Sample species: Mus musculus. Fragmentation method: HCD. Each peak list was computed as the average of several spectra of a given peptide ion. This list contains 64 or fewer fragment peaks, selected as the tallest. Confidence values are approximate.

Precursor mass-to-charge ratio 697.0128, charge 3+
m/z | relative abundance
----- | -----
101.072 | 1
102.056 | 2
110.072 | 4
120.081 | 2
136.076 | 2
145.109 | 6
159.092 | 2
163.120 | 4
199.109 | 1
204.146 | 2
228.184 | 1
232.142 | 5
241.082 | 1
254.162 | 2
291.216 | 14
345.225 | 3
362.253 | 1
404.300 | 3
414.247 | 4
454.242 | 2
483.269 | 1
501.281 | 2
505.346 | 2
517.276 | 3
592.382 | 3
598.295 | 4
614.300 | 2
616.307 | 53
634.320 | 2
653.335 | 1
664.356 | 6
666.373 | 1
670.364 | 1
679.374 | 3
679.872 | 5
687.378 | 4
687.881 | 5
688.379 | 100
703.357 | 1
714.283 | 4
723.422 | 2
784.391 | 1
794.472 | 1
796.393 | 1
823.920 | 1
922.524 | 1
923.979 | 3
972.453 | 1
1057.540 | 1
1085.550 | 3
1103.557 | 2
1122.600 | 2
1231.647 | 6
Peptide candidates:
1. [iTRAQ4plex]-SLS[Phospho]SDPRAEQAMSTIK[iTRAQ4plex] [0.80]
2. [iTRAQ4plex]-SLSS[Phospho]DPRAEQAMSTIK[iTRAQ4plex] [0.20]
Positional isomers that this scan does not fully resolve.
Organism: Mus musculus
Matched peaks, assuming the first:
688.379  y11++
616.307  b5-H3PO4+
291.216  y1+
145.109  whole tag
664.356  prec-H3PO4+++
679.872  y11-NH3++
232.142  b1+
714.283  b5+
414.247  b3-H3PO4+
679.374  y11-H2O++
517.276  y8-H2O++
404.300  y2+
345.225  b2+
592.382  y4+
454.242  internal PRAE
102.056  immonium E
254.162  internal PR
723.422  y5+
1122.600  y9+
204.146  a1+
501.281  b4-H3PO4+
505.346  y3+
653.335  internal PRAEQA
823.920  y14-H3PO4++
922.524  y7+
101.072  immonium Q